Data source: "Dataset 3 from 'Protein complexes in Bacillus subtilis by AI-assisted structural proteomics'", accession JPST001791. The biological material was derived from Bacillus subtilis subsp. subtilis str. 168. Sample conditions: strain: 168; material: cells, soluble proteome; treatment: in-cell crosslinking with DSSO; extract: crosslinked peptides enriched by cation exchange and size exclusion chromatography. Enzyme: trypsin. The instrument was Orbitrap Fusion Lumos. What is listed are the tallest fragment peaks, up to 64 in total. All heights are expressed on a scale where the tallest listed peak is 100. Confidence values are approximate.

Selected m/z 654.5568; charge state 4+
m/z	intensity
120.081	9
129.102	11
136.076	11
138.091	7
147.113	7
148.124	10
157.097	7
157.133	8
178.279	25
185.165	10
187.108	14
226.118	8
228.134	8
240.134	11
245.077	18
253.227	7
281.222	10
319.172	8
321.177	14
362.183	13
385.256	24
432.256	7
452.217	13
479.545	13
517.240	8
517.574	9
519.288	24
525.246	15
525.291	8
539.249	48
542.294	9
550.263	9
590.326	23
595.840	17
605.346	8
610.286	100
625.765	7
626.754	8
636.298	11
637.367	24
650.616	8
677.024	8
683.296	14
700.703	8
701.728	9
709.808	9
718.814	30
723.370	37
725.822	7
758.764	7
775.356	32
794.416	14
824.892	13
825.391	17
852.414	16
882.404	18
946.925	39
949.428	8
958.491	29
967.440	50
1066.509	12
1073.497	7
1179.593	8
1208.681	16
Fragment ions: 147.113 is y1 +K | 321.177 is y3 +SS | 452.217 is y4 +M | 539.249 is y5 +S | 610.286 is y6 +A | 723.370 is y7 +L | 852.414 is y8 +E | 967.440 is y9 +D | 1066.509 is y10 +V | 1179.593 is y11 +L | 187.108 is b2 +VS | 626.754 is b12++ | 683.296 is b13++ +L | 718.814 is b14++ +A | 775.356 is b15++ +L | 824.892 is b16++ +V | 882.404 is b17++ +D | 946.925 is b18++ +E | 129.102 is y1-H2O | 949.428 is y9-H2O | 525.246 is y10-NH3++ | 240.134 is b3-H2O | 709.808 is b14-H2O++ | 1073.497 is b21-H2O++ | 245.077 is internal-ED | 825.391 is b16++ M+1
First choice: VSAGEDDTSKDM(ox)LALVDELASMSSK [99%]
Modified residues: oxidation on M12
Chemical formula: C106H179N27O45S2
Error: -0.3 ppm
Cleavages seen: 13 of 24
Source protein: NADH dehydrogenase (ahpF, P42974)
Organism: Bacillus subtilis
Precursor neutral mass: 2614.198 Da